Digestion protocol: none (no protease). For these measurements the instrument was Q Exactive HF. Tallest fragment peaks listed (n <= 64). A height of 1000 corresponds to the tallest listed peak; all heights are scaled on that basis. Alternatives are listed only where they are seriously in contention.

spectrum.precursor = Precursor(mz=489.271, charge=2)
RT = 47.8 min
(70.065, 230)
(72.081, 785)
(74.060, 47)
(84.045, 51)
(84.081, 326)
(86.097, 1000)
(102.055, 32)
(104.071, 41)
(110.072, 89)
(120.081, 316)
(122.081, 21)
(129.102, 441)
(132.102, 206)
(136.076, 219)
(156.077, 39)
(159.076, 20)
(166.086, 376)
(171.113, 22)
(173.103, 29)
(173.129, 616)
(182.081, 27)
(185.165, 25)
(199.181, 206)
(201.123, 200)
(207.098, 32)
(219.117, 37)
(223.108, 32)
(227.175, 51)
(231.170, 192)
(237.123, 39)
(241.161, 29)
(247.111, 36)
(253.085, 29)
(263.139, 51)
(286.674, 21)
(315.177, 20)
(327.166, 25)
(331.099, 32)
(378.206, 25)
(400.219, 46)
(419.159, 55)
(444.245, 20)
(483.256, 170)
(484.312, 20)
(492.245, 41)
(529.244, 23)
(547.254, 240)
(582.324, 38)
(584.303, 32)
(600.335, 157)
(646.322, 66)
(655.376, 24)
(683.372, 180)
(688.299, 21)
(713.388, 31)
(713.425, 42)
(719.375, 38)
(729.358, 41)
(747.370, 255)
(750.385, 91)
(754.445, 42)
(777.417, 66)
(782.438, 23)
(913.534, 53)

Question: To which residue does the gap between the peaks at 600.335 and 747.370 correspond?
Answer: The distance between the peaks is 147.035, which fits the residue mass of methionine (M) with oxidation, 147.035.

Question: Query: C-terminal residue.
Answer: Leucine or isoleucine, L/I.

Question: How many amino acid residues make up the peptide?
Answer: A total of 9 residues.

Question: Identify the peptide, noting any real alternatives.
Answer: SIKDGVM(+15.99)VL
Estimated probability: 0.99
Competing matches: none in contention

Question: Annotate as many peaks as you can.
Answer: 132.102 is y1 +L; 231.170 is y2 +V; 378.206 is y3 +M(+15.99); 777.417 is y7; 201.123 is b2 +SI; 444.245 is b4 +KD; 600.335 is b6 +GV; 747.370 is b7 +M(+15.99); 483.256 is b5-H2O; 582.324 is b6-H2O; 683.372 is b7-CH4SO; 729.358 is b7-H2O; 782.438 is b8-CH4SO; 173.129 is a2; 719.375 is a7; 219.117 is int(VM(+15.99)-CO); 247.111 is int(VM(+15.99)); 400.219 is int(KDGV); 419.159 is int(DGVM(+15.99)); 72.081 is imm V; 84.081 is imm K-NH3; 86.097 is imm L/I